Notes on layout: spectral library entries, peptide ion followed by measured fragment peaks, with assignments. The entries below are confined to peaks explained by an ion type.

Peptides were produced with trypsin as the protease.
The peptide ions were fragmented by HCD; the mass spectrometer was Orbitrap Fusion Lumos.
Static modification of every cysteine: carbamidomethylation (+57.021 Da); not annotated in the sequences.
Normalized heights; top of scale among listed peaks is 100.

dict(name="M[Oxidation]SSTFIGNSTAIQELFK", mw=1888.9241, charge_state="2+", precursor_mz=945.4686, mz=[171.076, 207.079, 217.063, 235.074, 249.124, 258.107, 294.181, 304.096, 322.105, 405.143, 407.265, 423.154, 536.308, 542.229, 552.212, 570.223, 619.304, 646.355, 647.339, 664.365, 665.298, 777.451, 848.486, 949.534, 1036.565, 1150.605, 1190.608, 1207.628, 1303.694, 1320.713, 1467.781, 1468.780, 1568.825], intensity=[5, 9, 5, 38, 4, 7, 11, 7, 4, 25, 8, 8, 15, 7, 12, 8, 6, 6, 5, 24, 6, 16, 15, 9, 16, 17, 13, 100, 8, 32, 17, 19, 10], assignment=["b2-CH4SO+", "a2+", "b2-H2O+", "b2+", "int. TF", "b3-CH4SO+", "y2+", "b3-H2O+", "b3+", "b4-H2O+", "y3+", "b4+", "y4+", "a5+", "b5-H2O+", "b5+", "b6-CH4SO+", "y5-H2O+", "y5-NH3+", "y5+", "b6-H2O+", "y6+", "y7+", "y8+", "y9+", "y10+", "y11-NH3+", "y11+", "y12-NH3+", "y12+", "y13+", "y13+ isotope", "y14+"])
Estimated probability: 99%